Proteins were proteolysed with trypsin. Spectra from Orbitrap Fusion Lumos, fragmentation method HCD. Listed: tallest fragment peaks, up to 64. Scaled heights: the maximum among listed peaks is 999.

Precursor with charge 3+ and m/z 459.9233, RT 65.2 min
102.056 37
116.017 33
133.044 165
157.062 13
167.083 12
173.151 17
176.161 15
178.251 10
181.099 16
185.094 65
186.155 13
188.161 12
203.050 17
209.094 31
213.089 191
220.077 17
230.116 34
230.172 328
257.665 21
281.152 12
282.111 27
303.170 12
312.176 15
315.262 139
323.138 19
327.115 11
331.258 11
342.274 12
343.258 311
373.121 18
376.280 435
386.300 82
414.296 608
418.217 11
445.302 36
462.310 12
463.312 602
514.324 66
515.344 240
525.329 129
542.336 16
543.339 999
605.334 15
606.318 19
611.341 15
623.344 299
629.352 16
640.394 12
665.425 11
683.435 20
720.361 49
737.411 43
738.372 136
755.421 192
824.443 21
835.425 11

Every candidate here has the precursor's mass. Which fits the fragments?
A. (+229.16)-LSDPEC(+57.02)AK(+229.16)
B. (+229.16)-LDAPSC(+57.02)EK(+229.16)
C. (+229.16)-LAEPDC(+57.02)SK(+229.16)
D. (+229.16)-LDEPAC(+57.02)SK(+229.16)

C, which is (+229.16)-LAEPDC(+57.02)SK(+229.16). Counting the matched b and y ions gives 2 for A, 2 for B, 12 for C and 6 for D.

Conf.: high, 99%
Peak labels: Imm-E 102.056; Imm-C(cam) 133.044; int. PD-CO 185.094; int. PD 213.089; intact tag 230.172; y3-H2O++ 303.170; y3++ 312.176; a1 315.262; b1 343.258; int. PDC(+57.02) 373.121; y1 376.280; a2 386.300; b2 414.296; y5++ 418.217; y2-H2O 445.302; y2 463.312; a3 515.344; b3-H2O 525.329; b3 543.339; y3-H2O 605.334; y3-NH3 606.318; y3 623.344; b4 640.394; y4-H2O 720.361; b5-H2O 737.411; y4 738.372; b5 755.421; y5 835.425